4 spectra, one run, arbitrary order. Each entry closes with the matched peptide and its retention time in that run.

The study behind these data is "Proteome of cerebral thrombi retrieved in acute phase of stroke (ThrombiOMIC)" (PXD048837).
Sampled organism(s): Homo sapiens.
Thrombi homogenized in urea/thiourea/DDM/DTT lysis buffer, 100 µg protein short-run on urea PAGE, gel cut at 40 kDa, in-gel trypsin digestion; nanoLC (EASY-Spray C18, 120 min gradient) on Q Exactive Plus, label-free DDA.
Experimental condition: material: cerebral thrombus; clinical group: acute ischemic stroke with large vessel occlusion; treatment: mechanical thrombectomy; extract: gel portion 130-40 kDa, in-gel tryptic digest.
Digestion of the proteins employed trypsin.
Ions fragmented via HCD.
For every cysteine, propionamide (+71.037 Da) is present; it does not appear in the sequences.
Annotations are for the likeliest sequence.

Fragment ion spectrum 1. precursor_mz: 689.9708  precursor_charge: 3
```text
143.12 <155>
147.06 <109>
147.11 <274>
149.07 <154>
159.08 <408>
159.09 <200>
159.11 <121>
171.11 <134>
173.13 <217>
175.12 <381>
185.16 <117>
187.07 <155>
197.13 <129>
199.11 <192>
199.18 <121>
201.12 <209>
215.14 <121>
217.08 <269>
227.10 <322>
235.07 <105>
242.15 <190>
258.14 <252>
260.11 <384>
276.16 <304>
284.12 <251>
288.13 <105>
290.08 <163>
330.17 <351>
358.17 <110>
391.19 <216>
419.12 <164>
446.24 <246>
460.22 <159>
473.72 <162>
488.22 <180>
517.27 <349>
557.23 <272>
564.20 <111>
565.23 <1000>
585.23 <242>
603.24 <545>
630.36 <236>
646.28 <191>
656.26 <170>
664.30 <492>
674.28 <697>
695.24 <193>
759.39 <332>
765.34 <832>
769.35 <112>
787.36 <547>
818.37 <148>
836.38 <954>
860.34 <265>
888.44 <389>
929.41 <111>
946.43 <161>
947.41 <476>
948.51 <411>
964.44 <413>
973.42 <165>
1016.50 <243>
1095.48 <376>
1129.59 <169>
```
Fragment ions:
147.11	y1 +K
276.16	y2 +E
391.19	y3 +D
565.23	y4 +C
664.30	y5 +V
765.34	y6 +T
836.38	y7 +A
964.44	y8 +Q
1095.48	y9 +M
187.07	b2 +DA
284.12	b3 +P
674.28	b7
860.34	b9 +DA
973.42	b10 +I
258.14	y2-H2O
646.28	y5-H2O
818.37	y7-H2O
946.43	y8-H2O
947.41	y8-NH3
473.72	y8-H2O++
656.26	b7-H2O
159.08	a2
173.13	internal-TV-CO
199.11	internal-PE-CO
201.12	internal-TV
227.10	internal-PE
260.11	internal-MQ
290.08	internal-CD
419.12	internal-CDE
603.24	internal-PEGGFD
Assignment: DAPEGGFDAIMQATVCDEK (0.99)
RT (min): 28.4

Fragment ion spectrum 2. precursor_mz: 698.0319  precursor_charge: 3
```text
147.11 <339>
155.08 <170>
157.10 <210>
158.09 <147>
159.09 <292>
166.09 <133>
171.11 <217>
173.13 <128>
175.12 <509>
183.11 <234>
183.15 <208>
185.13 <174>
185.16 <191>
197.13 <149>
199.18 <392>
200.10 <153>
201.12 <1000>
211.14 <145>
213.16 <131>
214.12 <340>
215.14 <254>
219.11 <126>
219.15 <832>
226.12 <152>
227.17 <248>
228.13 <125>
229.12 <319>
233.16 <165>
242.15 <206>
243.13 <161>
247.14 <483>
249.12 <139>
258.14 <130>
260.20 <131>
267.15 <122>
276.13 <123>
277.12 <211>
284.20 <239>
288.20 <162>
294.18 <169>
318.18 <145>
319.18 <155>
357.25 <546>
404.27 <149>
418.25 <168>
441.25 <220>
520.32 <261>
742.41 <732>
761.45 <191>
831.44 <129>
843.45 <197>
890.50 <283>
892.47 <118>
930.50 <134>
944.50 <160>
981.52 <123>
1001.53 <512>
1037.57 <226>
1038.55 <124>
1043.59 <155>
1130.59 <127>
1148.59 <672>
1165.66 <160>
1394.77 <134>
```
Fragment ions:
147.11	y1 +K
260.20	y2 +L
357.25	y3 +P
520.32	y4 +Y
761.45	y6 +IQ
890.50	y7 +E
1037.57	y8 +F
227.17	b2 +LL
892.47	b7
199.18	a2
Assignment: LLEFFQNYFEIQYPLK (0.99)
RT (min): 41.2

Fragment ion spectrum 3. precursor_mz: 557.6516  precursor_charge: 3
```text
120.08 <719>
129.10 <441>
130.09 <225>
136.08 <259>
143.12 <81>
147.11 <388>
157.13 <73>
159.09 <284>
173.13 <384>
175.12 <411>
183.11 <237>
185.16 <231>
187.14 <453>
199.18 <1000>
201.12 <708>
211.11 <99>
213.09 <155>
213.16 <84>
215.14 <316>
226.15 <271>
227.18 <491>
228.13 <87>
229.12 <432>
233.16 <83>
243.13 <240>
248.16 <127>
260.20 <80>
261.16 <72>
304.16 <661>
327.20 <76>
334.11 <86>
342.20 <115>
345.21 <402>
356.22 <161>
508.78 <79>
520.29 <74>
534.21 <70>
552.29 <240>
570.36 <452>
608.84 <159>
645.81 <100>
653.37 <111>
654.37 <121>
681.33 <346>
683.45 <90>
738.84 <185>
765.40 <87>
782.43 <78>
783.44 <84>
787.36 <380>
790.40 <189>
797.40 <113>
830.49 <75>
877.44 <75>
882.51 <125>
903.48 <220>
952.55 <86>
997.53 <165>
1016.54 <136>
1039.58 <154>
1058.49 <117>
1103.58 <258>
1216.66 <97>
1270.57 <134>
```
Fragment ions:
147.11	y1 +K
248.16	y2 +T
345.21	y3 +P
570.36	y5 +PK
683.45	y6 +L
830.49	y7 +M[+15.9949]
1016.54	y9 +GE
508.78	y9++
1103.58	y10 +S
552.29	y10++
1216.66	y11 +L
608.84	y11++
227.18	b2 +LL
356.22	b3 +E
129.10	y1-H2O
130.09	y1-NH3
327.20	y3-H2O
952.55	y9-CH4SO
1039.58	y10-CH4SO
520.29	y10-CH4SO++
199.18	a2
334.11	internal-GEM[+15.9949]
342.20	internal-LEV
Assignment: LLEVLSGEM[+15.9949]LPKPTK (0.99)
RT (min): 18.9

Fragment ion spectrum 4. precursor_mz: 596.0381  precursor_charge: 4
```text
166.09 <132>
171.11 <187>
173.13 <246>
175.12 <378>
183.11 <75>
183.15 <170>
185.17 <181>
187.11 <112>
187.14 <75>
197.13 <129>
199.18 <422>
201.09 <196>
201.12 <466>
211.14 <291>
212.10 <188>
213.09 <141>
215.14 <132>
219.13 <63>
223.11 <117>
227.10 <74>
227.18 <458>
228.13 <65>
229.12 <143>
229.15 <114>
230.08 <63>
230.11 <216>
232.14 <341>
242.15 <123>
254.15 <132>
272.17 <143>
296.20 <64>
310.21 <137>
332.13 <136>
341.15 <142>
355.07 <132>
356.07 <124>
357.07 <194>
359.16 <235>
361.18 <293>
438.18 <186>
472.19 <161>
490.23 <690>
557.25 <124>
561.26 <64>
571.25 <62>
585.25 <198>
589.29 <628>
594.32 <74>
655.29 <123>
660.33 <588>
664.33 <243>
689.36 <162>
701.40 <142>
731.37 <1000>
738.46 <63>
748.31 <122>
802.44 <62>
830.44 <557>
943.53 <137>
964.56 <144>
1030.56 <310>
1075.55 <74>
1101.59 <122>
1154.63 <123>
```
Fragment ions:
175.12	y1 +R
232.14	y2 +G
361.18	y3 +E
490.23	y4 +E
589.29	y5 +V
660.33	y6 +A
731.37	y7 +A
830.44	y8 +V
943.53	y9 +I
1030.56	y10 +S
1101.59	y11 +A
230.11	b3 +SAA
212.10	b3-H2O
341.15	b4-H2O
472.19	b5-H2O
571.25	b6-H2O
171.11	internal-VA
173.13	internal-LS-CO
183.11	internal-LS-H2O
201.09	internal-AE
201.12	internal-LS
229.12	internal-VE
230.08	internal-DN
242.15	internal-VAA
332.13	internal-AEM
Assignment: SAAEMVLSDDNFASIVAAVEEGR (0.99)
RT (min): 39.8